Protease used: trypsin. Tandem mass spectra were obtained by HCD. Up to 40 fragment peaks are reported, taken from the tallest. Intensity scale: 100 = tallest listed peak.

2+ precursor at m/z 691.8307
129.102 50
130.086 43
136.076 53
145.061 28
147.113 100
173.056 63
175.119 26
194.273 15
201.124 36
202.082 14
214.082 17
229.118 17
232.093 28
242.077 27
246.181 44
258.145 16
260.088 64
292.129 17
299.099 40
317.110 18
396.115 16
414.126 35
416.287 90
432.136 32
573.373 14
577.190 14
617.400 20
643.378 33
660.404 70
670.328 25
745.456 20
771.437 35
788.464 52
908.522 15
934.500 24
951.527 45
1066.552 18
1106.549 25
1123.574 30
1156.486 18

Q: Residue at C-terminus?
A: The residue is lysine (K).

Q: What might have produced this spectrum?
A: DGSGDYQSR[Deamidated]GLVK (99%)

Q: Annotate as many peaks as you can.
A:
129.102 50 y1-H2O+
130.086 43 y1-NH3+
136.076 53 imm(Y)
145.061 28 a2+
147.113 100 y1+
173.056 63 b2+
175.119 26 n/a
194.273 15 n/a
201.124 36 n/a
202.082 14 GSG internal
214.082 17 n/a
229.118 17 n/a
232.093 28 a3+
242.077 27 b3-H2O+
246.181 44 y2+
258.145 16 n/a
260.088 64 b3+
292.129 17 YQ internal
299.099 40 b4-H2O+
317.110 18 b4+
396.115 16 n/a
414.126 35 b5-H2O+
416.287 90 y4+
432.136 32 b5+
573.373 14 y5+
577.190 14 b6-H2O+
617.400 20 n/a
643.378 33 y6-NH3+
660.404 70 y6+
670.328 25 n/a
745.456 20 n/a
771.437 35 y7-NH3+
788.464 52 y7+
908.522 15 n/a
934.500 24 y8-NH3+
951.527 45 y8+
1066.552 18 y9+
1106.549 25 y10-NH3+
1123.574 30 y10+
1156.486 18 n/a

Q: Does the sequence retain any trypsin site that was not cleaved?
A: No site was missed.